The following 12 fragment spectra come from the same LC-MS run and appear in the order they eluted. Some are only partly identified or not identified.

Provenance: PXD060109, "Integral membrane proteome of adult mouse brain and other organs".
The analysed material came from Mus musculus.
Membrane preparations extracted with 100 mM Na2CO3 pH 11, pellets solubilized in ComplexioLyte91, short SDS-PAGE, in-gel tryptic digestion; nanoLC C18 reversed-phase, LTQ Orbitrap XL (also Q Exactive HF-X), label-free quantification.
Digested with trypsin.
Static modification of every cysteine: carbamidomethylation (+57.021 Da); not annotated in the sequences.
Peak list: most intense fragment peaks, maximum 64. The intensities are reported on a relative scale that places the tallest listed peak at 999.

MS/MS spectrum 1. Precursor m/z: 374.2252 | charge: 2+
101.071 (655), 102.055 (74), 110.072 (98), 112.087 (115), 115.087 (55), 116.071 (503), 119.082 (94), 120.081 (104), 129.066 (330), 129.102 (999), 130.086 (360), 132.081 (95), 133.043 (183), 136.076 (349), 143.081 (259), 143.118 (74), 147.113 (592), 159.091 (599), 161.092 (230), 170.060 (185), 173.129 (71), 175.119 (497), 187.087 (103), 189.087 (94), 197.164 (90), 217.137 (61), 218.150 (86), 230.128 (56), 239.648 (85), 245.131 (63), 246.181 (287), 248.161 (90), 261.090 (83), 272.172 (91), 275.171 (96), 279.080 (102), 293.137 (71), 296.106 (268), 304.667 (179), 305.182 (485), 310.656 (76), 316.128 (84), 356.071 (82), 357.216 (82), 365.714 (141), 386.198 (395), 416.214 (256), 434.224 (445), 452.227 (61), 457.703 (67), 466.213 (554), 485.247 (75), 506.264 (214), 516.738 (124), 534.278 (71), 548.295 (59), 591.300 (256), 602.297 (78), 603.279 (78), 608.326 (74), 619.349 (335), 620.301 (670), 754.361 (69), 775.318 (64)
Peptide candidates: no peptide assigned

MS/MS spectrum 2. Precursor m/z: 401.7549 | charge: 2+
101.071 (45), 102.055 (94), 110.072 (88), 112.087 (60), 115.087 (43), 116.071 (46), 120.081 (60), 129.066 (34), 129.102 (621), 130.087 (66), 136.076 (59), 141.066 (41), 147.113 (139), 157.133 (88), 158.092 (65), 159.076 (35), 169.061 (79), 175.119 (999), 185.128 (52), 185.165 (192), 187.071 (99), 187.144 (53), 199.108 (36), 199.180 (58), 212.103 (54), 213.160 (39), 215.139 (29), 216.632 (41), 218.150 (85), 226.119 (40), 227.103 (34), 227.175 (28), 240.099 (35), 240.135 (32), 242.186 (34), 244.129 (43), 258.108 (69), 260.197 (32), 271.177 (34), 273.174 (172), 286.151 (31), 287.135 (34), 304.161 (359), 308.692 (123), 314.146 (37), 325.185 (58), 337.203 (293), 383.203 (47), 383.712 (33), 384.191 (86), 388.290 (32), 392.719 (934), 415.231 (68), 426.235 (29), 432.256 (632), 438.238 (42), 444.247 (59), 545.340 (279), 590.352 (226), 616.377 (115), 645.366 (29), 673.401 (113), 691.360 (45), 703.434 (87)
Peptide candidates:
  VLSDKLK: moderate, 75%
Annotation:
129.102 → y1-H2O
130.087 → y1-NH3
147.113 → y1
185.165 → a2
213.160 → b2
242.186 → y2-H2O
260.197 → y2
388.290 → y3
590.352 → y5
703.434 → y6

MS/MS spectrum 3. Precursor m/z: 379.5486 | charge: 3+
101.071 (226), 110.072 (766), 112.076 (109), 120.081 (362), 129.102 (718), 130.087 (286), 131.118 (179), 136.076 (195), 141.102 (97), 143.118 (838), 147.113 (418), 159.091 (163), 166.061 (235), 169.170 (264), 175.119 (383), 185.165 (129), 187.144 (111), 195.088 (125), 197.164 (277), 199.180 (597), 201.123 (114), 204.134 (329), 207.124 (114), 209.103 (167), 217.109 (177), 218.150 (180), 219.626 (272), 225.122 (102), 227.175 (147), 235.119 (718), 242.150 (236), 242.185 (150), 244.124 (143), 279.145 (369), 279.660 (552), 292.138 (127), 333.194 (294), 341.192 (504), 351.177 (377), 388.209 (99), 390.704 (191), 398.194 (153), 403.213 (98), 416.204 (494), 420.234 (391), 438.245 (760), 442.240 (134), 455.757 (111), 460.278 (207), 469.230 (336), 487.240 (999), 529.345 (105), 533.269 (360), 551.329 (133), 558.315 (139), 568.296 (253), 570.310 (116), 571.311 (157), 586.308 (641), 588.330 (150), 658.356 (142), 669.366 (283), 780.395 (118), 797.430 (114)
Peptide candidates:
  LLTTEYLGAR: very low, 35%
Annotation:
136.076 → immonium Y
175.119 → y1
199.180 → a2
227.175 → b2
558.315 → b5

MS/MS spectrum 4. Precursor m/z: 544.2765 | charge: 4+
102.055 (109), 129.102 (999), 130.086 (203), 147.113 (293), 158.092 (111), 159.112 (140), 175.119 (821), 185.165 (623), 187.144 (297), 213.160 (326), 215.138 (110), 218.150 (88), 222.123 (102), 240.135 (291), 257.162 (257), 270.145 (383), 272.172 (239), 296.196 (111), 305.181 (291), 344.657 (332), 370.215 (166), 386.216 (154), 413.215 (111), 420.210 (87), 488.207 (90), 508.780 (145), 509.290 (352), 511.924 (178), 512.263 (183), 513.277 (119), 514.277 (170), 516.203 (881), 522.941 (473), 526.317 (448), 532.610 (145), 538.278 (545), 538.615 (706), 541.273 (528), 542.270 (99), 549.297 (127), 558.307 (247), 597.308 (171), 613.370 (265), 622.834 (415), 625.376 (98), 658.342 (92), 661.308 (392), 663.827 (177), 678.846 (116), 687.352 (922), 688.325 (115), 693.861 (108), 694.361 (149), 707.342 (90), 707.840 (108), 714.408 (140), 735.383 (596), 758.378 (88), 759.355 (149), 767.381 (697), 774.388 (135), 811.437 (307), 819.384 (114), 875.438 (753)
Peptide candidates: unassigned

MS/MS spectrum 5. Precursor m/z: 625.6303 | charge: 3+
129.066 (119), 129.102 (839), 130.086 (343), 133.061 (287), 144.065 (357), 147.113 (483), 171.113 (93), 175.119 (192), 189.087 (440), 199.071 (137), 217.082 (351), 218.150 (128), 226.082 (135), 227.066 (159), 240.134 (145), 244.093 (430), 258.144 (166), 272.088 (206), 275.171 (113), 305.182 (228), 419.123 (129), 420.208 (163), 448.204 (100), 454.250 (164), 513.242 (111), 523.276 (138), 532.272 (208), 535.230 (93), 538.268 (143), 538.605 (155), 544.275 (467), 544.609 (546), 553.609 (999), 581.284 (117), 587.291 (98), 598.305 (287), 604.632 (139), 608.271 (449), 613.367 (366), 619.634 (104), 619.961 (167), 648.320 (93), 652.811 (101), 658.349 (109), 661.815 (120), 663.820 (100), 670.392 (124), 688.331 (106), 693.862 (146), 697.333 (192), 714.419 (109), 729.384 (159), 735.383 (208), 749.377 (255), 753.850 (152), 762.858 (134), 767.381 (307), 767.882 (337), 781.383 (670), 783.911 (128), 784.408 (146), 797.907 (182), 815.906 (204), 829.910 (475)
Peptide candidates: not identified

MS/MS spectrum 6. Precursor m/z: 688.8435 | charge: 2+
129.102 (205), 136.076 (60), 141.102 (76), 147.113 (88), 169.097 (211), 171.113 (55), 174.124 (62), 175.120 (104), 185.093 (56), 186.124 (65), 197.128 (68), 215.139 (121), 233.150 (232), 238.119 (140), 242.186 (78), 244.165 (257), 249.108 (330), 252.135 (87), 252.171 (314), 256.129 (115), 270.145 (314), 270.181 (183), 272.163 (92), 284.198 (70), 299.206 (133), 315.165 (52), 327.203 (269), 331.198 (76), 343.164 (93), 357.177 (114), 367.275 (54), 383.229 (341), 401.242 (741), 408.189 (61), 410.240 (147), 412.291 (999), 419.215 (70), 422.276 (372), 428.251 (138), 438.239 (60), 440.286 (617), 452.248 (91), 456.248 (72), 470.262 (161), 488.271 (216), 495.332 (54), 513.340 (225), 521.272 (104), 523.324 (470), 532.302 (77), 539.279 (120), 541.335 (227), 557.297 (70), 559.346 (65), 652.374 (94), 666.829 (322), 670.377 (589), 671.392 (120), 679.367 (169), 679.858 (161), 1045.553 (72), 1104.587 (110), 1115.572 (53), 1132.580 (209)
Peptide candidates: none found

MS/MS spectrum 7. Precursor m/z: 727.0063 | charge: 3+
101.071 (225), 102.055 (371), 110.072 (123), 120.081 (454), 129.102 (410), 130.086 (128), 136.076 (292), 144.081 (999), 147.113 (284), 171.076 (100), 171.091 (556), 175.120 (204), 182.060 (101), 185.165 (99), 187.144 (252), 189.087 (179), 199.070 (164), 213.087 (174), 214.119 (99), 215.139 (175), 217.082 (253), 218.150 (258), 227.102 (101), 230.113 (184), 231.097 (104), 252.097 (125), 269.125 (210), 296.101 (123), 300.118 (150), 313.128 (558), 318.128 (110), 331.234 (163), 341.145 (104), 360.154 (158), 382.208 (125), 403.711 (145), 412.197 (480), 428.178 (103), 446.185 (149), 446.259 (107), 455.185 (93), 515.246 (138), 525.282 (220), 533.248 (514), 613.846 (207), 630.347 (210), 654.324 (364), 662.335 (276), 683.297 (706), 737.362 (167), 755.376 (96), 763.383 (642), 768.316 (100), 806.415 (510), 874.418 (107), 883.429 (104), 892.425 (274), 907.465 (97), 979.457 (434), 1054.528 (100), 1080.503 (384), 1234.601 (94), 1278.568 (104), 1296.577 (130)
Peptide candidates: no reliable match

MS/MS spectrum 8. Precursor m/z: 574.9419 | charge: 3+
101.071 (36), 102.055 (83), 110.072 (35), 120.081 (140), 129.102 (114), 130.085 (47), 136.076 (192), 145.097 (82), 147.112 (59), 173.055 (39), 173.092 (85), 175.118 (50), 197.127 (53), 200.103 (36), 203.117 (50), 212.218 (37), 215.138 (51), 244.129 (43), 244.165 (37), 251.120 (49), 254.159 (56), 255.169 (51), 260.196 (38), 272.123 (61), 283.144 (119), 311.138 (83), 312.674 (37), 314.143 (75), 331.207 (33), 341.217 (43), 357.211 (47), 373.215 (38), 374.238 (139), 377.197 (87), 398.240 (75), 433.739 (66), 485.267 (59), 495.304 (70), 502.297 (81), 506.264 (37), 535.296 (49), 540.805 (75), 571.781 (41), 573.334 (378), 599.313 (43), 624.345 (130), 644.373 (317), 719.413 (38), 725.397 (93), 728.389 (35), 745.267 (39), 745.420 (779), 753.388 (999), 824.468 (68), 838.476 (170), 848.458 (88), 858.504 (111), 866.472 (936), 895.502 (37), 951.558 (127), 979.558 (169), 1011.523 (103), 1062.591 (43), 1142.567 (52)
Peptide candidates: none found
Several fragments fit a peptide of similar m/z: RPQLEELITAAQNLK, 3+, precursor 575.33. Ions: y1 147.112, b2 254.159, y2 260.196, y3 374.238, b4 495.304, y4 502.297, y5 573.334, b5 624.345, y6 644.373, y7 745.420, b6 753.388, y8 858.504, b7 866.472, b8 979.558

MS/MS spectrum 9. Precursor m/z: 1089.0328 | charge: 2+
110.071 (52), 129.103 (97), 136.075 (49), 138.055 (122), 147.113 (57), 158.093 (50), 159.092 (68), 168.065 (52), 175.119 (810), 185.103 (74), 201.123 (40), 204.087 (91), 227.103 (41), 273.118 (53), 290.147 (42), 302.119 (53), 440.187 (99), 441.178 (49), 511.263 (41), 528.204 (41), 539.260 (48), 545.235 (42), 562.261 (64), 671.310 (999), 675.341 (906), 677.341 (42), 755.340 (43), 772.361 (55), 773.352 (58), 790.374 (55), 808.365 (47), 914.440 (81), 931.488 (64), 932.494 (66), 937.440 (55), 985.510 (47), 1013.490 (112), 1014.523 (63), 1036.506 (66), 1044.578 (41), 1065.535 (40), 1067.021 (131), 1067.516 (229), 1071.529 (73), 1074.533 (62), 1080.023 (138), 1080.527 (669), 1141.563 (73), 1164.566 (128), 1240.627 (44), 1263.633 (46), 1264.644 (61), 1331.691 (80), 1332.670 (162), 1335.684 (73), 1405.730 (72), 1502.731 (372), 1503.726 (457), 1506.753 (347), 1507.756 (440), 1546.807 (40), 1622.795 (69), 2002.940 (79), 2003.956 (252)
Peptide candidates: not identified

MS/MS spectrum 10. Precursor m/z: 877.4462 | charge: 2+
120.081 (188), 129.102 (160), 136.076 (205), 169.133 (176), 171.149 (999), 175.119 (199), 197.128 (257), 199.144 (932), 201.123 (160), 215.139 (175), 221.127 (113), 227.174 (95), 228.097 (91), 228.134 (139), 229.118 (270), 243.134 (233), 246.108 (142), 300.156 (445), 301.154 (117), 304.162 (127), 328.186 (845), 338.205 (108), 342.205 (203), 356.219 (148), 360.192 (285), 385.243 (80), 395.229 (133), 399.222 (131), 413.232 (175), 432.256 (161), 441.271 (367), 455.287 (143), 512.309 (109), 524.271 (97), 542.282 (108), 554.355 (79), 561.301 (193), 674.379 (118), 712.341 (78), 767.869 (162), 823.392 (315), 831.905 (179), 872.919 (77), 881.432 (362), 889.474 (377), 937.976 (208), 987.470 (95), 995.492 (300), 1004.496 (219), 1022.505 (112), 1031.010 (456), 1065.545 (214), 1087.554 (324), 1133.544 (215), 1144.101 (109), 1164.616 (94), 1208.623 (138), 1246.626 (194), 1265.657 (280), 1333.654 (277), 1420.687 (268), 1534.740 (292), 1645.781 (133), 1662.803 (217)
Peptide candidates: unknown

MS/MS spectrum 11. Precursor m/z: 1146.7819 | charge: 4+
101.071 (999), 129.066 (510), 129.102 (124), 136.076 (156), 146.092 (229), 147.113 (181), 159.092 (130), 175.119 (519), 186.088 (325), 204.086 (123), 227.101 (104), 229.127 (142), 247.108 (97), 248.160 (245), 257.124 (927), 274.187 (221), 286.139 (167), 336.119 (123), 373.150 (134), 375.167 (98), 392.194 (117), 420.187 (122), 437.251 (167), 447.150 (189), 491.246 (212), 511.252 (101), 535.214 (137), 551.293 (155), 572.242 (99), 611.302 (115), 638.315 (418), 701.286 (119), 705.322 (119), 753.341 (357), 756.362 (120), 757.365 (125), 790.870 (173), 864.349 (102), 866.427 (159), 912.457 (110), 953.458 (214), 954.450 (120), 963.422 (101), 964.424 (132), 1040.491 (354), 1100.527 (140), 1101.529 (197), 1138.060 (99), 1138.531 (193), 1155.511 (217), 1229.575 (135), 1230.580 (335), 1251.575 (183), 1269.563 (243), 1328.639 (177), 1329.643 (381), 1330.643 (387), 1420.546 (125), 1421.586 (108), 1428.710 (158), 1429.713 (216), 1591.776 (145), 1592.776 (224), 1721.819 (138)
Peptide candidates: unknown
Several fragments fit a peptide of similar m/z: WGEAGAEYVVESTGVFTTMEK, 2+, precursor 1146.03. Ions: y1 147.113, b3 373.150, b7 701.286, y6 756.362, b8 864.349, b9 963.422, y10 1100.527, y11 1229.575, y12 1328.639

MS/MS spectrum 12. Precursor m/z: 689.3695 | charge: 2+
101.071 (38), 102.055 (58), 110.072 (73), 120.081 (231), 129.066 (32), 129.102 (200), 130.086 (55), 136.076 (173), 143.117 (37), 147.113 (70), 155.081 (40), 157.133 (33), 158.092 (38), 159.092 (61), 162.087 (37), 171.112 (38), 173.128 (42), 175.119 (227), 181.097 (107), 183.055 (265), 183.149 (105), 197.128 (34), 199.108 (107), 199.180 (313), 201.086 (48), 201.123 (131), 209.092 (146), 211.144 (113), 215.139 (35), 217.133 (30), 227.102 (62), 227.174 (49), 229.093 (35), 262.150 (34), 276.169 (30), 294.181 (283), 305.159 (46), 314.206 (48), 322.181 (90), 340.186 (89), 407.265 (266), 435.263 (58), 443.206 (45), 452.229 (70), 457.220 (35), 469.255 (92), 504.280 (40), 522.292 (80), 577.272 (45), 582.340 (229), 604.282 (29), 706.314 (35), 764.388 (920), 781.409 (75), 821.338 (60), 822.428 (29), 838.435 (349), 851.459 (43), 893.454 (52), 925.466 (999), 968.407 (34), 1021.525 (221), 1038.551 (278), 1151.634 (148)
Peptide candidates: no confident match